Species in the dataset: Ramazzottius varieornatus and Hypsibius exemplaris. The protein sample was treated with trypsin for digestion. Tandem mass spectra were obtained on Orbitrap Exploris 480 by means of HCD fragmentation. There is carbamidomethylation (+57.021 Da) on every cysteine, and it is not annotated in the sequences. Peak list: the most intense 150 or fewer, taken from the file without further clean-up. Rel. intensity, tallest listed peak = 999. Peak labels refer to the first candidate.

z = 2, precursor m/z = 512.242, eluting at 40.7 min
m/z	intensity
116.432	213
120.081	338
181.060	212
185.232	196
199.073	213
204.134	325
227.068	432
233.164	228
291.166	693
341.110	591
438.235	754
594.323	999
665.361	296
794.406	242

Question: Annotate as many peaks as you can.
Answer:
  204.134 y2+
  291.166 y3+
  438.235 y4+
  594.323 y6+
  665.361 y7+
  227.068 b2-H2O+
  341.110 b3-H2O+
  120.081 imm F

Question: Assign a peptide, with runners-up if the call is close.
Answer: EDNAGVFSGK 0.99

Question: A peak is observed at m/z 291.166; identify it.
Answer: The peak at m/z 291.166 is the ion y3+, which here means the last 3 residues (SGK), charge 1+.

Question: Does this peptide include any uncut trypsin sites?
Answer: It has none.